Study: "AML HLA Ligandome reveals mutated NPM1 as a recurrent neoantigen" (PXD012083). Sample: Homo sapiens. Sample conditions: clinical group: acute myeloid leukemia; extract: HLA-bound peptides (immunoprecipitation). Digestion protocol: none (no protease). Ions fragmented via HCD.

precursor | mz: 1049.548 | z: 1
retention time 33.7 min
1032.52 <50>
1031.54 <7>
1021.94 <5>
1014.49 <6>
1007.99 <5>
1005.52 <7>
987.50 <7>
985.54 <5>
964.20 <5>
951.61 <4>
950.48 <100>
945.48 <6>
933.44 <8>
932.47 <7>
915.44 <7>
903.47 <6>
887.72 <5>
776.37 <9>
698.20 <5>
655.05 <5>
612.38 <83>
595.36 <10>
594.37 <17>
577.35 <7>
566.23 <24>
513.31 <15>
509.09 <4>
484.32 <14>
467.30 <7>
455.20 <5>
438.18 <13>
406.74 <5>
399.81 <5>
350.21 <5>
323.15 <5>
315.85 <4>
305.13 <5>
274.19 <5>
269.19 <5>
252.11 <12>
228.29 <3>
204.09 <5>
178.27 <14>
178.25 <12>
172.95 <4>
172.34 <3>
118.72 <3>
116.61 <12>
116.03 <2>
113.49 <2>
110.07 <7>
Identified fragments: {"274.19": "y_2+ +RV", "484.32": "y_4+ +PL", "612.38": "y_5+ +Q", "252.11": "b_2+ +HN", "323.15": "b_3+ +A", "438.18": "b_4+ +D", "566.23": "b_5+ +Q", "776.37": "b_7+ +PL", "932.47": "b_8+ +R", "467.30": "y_4-NH3+", "595.36": "y_5-NH3+", "915.44": "b_8-NH3+", "1031.54": "precursor-H2O+", "1032.52": "precursor-NH3+", "110.07": "Imm-H"}
Plausible peptides: {"HNADQPLRV": "99%"}
PTMs: none | Molecular formula: C44H72N16O14 | Share of listed intensity explained: 45% | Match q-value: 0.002 | Stretches of unproven order: H1-N2, P6-L7